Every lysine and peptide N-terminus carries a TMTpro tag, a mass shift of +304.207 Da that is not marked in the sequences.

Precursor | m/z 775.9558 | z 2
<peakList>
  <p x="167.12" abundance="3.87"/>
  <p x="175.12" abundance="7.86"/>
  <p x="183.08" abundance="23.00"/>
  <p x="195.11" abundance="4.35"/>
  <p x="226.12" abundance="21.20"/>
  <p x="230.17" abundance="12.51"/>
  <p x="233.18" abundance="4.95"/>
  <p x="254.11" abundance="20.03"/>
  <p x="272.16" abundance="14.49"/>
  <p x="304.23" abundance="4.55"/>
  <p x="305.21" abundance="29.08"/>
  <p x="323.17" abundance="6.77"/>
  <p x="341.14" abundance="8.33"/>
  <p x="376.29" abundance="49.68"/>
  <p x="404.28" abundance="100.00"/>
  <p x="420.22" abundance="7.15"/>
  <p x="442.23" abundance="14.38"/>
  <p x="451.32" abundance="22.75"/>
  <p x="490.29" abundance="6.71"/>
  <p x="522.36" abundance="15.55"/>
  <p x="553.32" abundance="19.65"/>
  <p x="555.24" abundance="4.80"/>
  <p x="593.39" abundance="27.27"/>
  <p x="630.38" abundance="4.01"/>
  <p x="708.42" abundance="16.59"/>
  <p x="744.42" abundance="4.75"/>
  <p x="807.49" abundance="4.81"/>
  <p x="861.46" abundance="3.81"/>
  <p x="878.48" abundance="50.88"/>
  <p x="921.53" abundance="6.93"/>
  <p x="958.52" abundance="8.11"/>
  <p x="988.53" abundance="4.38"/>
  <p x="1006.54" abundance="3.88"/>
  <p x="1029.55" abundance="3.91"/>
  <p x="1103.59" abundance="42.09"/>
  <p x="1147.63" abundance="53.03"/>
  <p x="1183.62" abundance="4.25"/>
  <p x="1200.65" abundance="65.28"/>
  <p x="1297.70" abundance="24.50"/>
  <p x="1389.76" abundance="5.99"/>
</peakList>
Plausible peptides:
1. VPENVDAAK - 99%
Precursor error: +0.6 ppm | Intensity explained: 49% | Cleavages seen: 7 of 8 | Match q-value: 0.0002 | From protein: Neuroblastoma amplified sequence (Nbas, E9Q411) | Location: 591-599 | Measured neutral mass: 1549.897 Da | Order not fixed by the main ion series: P2-E3
Explained peaks: tag ion (305.21), internal PEN (341.14), a1 (376.29), b1 (404.28), y1 (451.32), y2 (522.36), internal PENVD (555.24), y3 (593.39), b3 (630.38), y4 (708.42), b4 (744.42), y5 (807.49), y6 (921.53), b6 (958.52), b7 (1029.55), y8 (1147.63)

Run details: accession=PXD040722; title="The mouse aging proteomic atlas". The sample was taken from Mus musculus. Tissue pulverised in liquid nitrogen; whole-tissue lysate in Laemmli buffer or low-soluble fraction after SDS/water washes; S-Trap trypsin digestion, TMT16plex labelling, high-pH RP fractionation; nano-LC C18 on Orbitrap Fusion Lumos, positive DDA. Recorded for this sample: strain: C57BL/6J; genotype: wild type; mixed in run: ages 6, 15, 24 and 30 months. Proteins were digested with trypsin. Spectrometer: Orbitrap Fusion Lumos.